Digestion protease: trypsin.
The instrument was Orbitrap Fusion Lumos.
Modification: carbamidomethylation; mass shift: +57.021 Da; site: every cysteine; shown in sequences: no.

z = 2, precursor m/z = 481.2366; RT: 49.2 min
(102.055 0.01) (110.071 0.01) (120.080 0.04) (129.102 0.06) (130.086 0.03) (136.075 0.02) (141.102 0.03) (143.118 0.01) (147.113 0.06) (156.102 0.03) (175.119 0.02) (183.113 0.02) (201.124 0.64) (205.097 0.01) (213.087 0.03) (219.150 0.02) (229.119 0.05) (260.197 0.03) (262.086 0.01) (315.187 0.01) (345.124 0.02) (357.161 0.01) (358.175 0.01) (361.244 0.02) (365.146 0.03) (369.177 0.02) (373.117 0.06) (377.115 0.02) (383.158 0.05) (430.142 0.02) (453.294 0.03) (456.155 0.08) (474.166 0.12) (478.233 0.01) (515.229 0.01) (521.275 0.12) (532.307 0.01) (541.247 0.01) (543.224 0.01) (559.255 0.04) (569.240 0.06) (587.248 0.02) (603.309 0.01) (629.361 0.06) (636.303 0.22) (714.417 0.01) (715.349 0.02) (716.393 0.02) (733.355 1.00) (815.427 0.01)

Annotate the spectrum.
y1+ +K 147.113
y2+ +I 260.197
y3+ +T 361.244
y4+ +C 521.275
y5+ +D 636.303
y6+ +P 733.355
b2+ +DI 229.119
y1-H2O+ 129.102
y1-NH3+ 130.086
y6-H2O+ 715.349
y6-H2O++ 358.175
a2+ 201.124
PD internal 213.087
CT internal 262.086
PDC internal 373.117
DCT internal 377.115
PDCT internal 474.166
PDCTI internal 587.248

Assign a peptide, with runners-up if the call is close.
DIPDCTIK (0.99)

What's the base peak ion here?
The ion y6+ accounts for m/z 733.355: the last 6 residues (PDCTIK), charge 1+.

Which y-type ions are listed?
y1, y2, y3, y4, y5 and y6.

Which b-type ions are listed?
b2.

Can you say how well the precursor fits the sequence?
The error is 0.0 ppm relative to the theoretical m/z of 481.2366.